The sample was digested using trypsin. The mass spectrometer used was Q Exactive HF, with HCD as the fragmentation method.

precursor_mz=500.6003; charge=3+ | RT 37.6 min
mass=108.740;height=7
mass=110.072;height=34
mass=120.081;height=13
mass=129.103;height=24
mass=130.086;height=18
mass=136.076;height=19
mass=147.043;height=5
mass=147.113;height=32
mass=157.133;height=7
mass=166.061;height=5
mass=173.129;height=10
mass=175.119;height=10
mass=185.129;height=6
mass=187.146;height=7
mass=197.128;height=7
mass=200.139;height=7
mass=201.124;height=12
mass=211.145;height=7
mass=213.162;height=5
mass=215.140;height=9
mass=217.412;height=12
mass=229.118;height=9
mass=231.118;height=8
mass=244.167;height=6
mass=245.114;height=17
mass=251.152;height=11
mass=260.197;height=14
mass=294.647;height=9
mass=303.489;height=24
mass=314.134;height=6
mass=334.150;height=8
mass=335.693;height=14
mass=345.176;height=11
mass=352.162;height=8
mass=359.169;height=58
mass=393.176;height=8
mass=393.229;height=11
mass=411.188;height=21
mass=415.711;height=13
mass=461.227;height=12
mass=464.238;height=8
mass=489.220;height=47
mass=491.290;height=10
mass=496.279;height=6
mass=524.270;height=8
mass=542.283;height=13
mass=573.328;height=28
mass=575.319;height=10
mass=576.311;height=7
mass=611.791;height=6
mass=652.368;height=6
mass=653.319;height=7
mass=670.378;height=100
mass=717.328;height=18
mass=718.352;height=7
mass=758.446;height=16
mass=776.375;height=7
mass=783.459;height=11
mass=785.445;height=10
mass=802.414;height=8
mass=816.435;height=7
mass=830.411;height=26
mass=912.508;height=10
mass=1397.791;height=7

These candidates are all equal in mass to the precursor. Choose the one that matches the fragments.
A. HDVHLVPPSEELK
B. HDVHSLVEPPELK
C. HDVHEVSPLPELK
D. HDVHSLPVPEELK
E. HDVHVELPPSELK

HDVHVELPPSELK (E). Matched fragment ions of the b and y series: 5 for A, 6 for B, 8 for C, 6 for D and 16 for E.

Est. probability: 0.99
Fragment assignments:
y1 +K	147.113
y2 +L	260.197
y5 +PSE	573.328
y6 +P	670.378
y6^2	335.693
y7 +L	783.459
y8 +E	912.508
b3 +HDV	352.162
b4 +H	489.220
b4^2	245.114
b5^2 +V	294.647
b6 +E	717.328
b6^2	359.169
b7 +L	830.411
b7^2	415.711
b8^2 +P	464.238
y1-H2O	129.103
y1-NH3	130.086
y6-H2O	652.368
b3-H2O	334.150
b11-H2O^2	611.791
a4	461.227
internal VE-CO	201.124
internal LP	211.145
internal VE	229.118
internal PSE	314.134
internal PPSE	411.188
internal PPSEL	524.270
H immonium	110.072